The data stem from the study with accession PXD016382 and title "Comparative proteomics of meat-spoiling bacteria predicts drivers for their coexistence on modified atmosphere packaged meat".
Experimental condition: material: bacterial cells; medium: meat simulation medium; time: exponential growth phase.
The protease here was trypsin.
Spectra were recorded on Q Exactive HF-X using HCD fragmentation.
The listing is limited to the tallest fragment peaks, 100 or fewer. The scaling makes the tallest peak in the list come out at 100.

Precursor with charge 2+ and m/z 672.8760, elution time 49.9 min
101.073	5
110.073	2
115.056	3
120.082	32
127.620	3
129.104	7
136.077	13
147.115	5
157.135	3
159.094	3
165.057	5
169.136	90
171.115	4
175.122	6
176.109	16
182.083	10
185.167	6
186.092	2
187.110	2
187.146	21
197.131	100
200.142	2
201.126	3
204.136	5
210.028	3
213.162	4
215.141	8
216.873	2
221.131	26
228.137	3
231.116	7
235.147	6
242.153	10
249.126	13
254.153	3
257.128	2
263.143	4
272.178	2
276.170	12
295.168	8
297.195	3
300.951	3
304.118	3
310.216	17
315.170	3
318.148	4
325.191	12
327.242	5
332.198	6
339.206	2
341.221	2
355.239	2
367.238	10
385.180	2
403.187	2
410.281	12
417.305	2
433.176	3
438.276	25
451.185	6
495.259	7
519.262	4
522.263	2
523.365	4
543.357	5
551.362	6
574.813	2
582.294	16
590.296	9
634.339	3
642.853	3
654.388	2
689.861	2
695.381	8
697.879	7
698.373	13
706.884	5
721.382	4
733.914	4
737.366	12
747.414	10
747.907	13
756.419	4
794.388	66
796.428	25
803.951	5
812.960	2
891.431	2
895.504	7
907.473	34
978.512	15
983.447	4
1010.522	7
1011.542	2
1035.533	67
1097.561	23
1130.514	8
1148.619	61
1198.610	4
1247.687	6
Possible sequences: {"PVIGAIGFANETR": "99%"}
Modified residues: none
Mass error: +13.2 ppm
Measured neutral mass: 1343.737 Da
Order taken from the database: N10-E11
Ion assignments: 120.082 imm. F | 169.136 a_2 | 171.115 internal IG | 175.122 y_1 | 185.167 internal VI-CO | 197.131 b_2 | 213.162 internal VI | 242.153 internal IGA | 276.170 y_2 | 310.216 b_3 | 341.221 internal VIGA | 355.239 internal IGAI | 367.238 b_4 | 410.281 a_5 | 438.276 b_5 | 519.262 y_4 | 523.365 a_6 | 551.362 b_6 | 574.813 y_11²⁺ | 590.296 y_5 | 737.366 y_6 | 794.388 y_7 | 907.473 y_8 | 978.512 y_9 | 1035.533 y_10 | 1148.619 y_11 | 1247.687 y_12